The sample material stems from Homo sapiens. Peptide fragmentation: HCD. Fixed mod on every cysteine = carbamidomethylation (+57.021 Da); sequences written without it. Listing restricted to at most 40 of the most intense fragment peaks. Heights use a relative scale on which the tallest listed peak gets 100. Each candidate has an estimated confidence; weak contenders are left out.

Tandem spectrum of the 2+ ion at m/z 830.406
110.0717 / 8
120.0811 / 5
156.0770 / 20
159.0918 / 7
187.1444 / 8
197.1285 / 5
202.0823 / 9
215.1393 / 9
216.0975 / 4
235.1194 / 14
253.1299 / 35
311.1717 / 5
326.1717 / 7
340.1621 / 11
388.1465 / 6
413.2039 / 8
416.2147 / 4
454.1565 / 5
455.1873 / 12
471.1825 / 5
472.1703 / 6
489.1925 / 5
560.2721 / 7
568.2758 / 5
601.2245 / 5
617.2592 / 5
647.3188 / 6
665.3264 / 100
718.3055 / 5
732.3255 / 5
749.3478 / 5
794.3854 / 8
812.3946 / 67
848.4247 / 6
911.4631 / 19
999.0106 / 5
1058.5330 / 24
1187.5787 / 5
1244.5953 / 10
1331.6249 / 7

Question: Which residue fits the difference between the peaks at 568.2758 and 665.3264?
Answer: That is a gap of 97.0506, so it matches proline (P) (residue mass 97.0528).

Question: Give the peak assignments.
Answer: y1 +H at 156.0770; y2 +P at 253.1299; y3 +S at 340.1621; y4 +D at 455.1873; y5 +L at 568.2758; y6 +P at 665.3264; y7 +F at 812.3946; y8 +V at 911.4631; y9 +F at 1058.5330; y10 +E at 1187.5787; y11 +G at 1244.5953; y12 +S at 1331.6249; b2 +IT at 215.1393; b4 +NS at 416.2147; b7 +GEF at 749.3478; y2-H2O at 235.1194; y6-H2O at 647.3188; y7-H2O at 794.3854; b2-H2O at 197.1285; b3-H2O at 311.1717; b7-NH3 at 732.3255; a2 at 187.1444; internal NS at 202.0823; internal TN at 216.0975; internal PLD at 326.1717; internal NSGE at 388.1465; internal PLDS at 413.2039; immonium H at 110.0717; immonium F at 120.0811

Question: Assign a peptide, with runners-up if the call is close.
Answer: ITNSGEFVFPLDSPH
ID confidence: very high, 99%

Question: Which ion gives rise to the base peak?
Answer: At m/z 665.3264: y6, corresponding to the last 6 residues (PLDSPH), charge 1+.